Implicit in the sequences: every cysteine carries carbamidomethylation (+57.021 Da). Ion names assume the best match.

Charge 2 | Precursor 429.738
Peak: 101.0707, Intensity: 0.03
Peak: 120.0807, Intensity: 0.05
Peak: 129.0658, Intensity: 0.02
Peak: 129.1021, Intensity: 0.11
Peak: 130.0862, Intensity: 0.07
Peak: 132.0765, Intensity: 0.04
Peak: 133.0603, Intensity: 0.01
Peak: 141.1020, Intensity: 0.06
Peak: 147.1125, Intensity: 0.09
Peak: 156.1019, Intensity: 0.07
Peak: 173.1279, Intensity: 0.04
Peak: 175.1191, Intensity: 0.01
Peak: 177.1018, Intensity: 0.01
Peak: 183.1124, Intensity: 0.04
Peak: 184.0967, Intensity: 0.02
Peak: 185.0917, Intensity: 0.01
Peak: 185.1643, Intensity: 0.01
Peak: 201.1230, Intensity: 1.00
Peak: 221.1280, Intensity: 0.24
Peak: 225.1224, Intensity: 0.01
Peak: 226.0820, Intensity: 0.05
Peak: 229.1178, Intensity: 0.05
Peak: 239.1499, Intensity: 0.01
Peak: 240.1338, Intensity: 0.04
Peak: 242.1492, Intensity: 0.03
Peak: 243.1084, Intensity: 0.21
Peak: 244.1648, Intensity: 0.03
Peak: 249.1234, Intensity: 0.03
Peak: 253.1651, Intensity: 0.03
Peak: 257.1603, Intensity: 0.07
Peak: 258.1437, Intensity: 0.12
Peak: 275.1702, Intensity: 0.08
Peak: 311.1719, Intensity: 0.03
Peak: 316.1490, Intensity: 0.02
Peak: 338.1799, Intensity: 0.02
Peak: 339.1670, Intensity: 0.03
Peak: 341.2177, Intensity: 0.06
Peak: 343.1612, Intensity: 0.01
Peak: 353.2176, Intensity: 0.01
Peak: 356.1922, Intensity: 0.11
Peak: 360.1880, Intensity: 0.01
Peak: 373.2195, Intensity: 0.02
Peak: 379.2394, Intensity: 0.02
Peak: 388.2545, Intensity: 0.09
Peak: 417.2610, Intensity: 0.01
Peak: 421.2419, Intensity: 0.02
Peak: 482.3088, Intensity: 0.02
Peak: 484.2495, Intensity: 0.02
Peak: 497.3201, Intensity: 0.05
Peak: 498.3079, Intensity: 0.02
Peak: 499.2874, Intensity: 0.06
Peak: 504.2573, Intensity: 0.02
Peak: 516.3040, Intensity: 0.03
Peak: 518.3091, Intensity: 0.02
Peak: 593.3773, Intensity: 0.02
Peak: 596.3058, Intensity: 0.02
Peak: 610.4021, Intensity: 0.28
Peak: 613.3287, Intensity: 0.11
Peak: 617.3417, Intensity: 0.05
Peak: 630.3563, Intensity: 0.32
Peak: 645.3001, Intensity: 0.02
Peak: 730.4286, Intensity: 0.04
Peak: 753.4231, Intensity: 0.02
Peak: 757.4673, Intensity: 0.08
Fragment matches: 147.1125 y1 +K, 275.1702 y2 +Q, 388.2545 y3 +L, 630.3563 y5 +NQ, 229.1178 b2 +DI, 343.1612 b3 +N, 129.1021 y1-18, 130.0862 y1-17, 257.1603 y2-18, 258.1437 y2-17, 499.2874 y4-17, 613.3287 y5-17, 201.1230 a2, 242.1492 int(QL), 243.1084 int(NQ), 356.1922 int(INQ), 484.2495 int(NQLQ), 101.0707 Imm-Q
Call: DINQLQK (prob. 98%)
Mods: none
Chemical formula: C36H63N11O13
Calculated mass: 857.4607 Da
Explained intensity: 59%
Order taken from the database: D1-I2

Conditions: Experimental condition: material: cells. The sample was digested using trypsin. Acquired on Orbitrap Fusion Lumos.